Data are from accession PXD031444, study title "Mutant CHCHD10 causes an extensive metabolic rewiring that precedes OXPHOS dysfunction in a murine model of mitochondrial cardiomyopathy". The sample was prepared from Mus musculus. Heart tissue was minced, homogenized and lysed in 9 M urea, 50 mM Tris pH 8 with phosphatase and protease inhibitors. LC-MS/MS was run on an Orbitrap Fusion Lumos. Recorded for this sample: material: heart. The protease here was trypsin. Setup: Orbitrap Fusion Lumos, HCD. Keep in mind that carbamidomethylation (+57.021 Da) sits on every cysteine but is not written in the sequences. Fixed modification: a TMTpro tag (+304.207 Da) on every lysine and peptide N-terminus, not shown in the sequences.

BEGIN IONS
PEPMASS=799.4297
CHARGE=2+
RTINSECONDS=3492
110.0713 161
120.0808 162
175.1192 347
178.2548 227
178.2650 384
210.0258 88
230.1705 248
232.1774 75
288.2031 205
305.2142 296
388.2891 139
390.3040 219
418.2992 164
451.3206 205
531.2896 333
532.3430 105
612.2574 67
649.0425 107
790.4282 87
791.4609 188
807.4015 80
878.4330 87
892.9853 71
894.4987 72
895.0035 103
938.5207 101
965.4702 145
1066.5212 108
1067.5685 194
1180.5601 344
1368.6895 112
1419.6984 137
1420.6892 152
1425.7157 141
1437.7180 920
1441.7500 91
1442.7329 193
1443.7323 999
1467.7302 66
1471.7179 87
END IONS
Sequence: INTSAFELNER
Est. probability: 0.99
Other possibilities: -
PTMs: only the fixed ones | Elemental formula: C63[13C]7H113N17[15N]2O23 | Share of listed intensity explained: 37% | Backbone bonds with an ion: 8 of 10 | Protein match: Titin (Ttn, A2ASS6) | Protein positions: 33125-33135 | Protein's organism: Mus musculus | Observed mass: 1596.845 Da | Residues the ladder does not order: L8-E10
Annotated peaks: 175.1192 (y_1), 531.2896 (y_4), 807.4015 (y_6), 878.4330 (y_7), 965.4702 (y_8), 1066.5212 (y_9), 1180.5601 (y_10), 418.2992 (b_1), 532.3430 (b_2), 791.4609 (b_5), 938.5207 (b_6), 1067.5685 (b_7), 390.3040 (a_1), 790.4282 (p-H2O++), 120.0808 (immonium F), 305.2142 (whole tag)